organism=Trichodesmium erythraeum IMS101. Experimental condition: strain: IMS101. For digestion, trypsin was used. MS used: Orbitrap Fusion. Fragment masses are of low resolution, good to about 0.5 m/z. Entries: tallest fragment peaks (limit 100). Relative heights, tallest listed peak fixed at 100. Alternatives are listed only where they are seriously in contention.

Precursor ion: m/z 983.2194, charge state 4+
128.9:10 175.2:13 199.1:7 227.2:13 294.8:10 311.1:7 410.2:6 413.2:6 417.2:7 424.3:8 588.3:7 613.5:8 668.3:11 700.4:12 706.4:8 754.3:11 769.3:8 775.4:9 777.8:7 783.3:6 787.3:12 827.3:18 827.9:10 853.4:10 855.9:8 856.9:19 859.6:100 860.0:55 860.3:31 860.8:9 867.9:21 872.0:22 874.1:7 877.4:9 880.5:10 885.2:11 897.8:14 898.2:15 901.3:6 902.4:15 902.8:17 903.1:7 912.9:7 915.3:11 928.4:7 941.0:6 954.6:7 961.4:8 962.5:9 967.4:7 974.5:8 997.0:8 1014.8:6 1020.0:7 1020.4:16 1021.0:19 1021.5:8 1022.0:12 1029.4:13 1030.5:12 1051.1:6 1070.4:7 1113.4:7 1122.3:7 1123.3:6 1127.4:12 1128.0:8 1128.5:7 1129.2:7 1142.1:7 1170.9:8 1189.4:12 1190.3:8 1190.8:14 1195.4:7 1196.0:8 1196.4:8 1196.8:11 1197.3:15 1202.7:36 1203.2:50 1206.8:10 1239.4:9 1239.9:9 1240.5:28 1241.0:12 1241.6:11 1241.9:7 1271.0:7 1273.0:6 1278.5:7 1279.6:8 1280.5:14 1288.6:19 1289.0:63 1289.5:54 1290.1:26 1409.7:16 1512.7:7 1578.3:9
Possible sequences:
* VPEPGSSVDEDGGKPPENVTDIGVLTSYEEEDSIGRR | 0.99
Matched intensity: 27% | Bond coverage: 12 of 36 | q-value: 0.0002 | Observed mass: 3928.848 Da | Order not shown by the fragments: V1-E3, P4-D11, P16-E17, N18-V19, T20-I22, G23-V24, L25-E29, E30-D32, S33-R36
Assigned peaks:
* 175.2 = y1
* 294.8 = y5²⁺
* 588.3 = y5
* 777.8 = y13²⁺
* 827.3 = y22³⁺ or y14²⁺
* 855.9 = y15²⁺
* 859.6 = y23³⁺
* 902.4 = y24³⁺
* 961.4 = y8
* 1021.0 = y18²⁺
* 1127.4 = y20²⁺
* 1202.7 = y34³⁺
* 1240.5 = y22²⁺
* 1289.0 = y23²⁺
* 1409.7 = y26²⁺